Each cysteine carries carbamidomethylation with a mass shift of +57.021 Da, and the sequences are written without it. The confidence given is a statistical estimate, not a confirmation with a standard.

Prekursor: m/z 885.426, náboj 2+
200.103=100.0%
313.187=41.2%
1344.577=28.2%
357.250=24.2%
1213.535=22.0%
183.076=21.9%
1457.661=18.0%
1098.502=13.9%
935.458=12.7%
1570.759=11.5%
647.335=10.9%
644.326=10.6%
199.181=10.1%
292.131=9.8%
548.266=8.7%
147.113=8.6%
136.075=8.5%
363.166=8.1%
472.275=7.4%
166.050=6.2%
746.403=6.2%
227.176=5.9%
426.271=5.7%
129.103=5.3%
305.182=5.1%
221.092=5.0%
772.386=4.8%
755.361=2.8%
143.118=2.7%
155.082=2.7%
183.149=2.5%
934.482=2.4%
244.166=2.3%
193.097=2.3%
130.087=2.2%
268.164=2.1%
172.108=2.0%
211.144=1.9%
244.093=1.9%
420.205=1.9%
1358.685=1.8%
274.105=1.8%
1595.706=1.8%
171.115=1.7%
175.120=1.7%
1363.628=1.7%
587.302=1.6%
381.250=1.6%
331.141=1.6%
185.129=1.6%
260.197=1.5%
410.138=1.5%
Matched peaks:
147.113,y(1) +K
260.197,y(2) +L
357.250,y(3) +P
472.275,y(4) +D
587.302,y(5) +D
644.326,y(6) +G
772.386,y(7) +Q
1098.502,y(9) +YY
1213.535,y(10) +D
1344.577,y(11) +M
1457.661,y(12) +I
1570.759,y(13) +I
200.103,b(2) +AQ
313.187,b(3) +I
426.271,b(4) +I
129.103,y(1)-H2O
130.087,y(1)-NH3
755.361,y(7)-NH3
183.076,b(2)-NH3
172.108,a(2)
183.149,int PL-CO
199.181,int II-CO
211.144,int PL
227.176,int II
410.138,int MDY
136.075,immonium Y
Best match: AQIIMDYYQGDDPLK (confidence 0.99)
Formula: C79H120N18O26S | Bond coverage: 12 of 14 | From protein: Class 1b ribonucleoside-diphosphate reductase subunit beta (nrdF, A0ACD4B3N1) | Position in protein: 141-155 | Neutral mass: 1768.837 Da | Order not shown by the fragments: A1-Q2
Likely co-fragmented peptide: GYAAIGNVSIIGSSGEDGASTVVGADSAK [z=3] - b(2) 221.092, b(3) 292.131, y(3) 305.182, b(4) 363.166, y(6) 548.266, y(7) 647.335, y(8) 746.403, y(10) 934.482, y(15) 1363.628

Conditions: The sample material stems from Microbacterium sp. Recorded for this sample: strain: HG3. Proteolysis: trypsin. What were the spectra measured on? Q Exactive HF.